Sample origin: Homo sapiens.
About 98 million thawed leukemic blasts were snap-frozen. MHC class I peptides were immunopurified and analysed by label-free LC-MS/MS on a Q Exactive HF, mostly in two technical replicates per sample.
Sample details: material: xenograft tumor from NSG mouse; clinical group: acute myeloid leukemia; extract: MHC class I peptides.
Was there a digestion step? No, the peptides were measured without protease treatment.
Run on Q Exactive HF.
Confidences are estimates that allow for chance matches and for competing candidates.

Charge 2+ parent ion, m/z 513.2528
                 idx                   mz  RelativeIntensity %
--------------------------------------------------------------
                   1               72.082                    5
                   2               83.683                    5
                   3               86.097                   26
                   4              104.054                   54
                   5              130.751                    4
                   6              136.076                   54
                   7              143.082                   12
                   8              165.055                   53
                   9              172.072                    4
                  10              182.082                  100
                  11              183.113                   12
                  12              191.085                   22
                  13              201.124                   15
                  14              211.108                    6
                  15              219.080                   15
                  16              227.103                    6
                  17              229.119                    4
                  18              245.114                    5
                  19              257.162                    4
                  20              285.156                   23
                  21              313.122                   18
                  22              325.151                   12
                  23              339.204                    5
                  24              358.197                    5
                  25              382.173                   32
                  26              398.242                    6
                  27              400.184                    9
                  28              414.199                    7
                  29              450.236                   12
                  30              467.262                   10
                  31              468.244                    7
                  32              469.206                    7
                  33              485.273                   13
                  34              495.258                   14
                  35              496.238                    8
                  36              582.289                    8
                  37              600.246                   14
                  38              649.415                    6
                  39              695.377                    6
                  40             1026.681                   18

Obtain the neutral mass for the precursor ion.
Evaluating 2 × (m/z − 1.00728) gives 1024.491 Da.

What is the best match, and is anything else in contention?
#1 EVNGLISMY (99%)

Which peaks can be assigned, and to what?
imm. V at 72.08 | imm. L/I at 86.10 | imm. M at 104.05 | imm. Y at 136.08 | int(NG) at 172.07 | y1 at 182.08 | int(SM-CO) at 191.09 | a2 at 201.12 | b2-H2O at 211.11 | int(SM) at 219.08 | b2 at 229.12 | int(NGL) at 285.16 | y2 at 313.12 | b3-H2O at 325.15 | b4-H2O at 382.17 | int(NGLI) at 398.24 | b4 at 400.18 | b5-H2O at 495.26 | b5-NH3 at 496.24 | b7-H2O at 695.38

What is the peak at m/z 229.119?
For m/z 229.119, the assignment is b2: the first 2 residues (EV), charge 1+.

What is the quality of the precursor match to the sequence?
Using the theoretical m/z of 513.2522, one obtains an error of +1.1 ppm.

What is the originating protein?
116 kDa U5 small nuclear ribonucleoprotein component (EFTUD2, Q15029), residues 284 to 292.

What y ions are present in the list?
y1 and y2.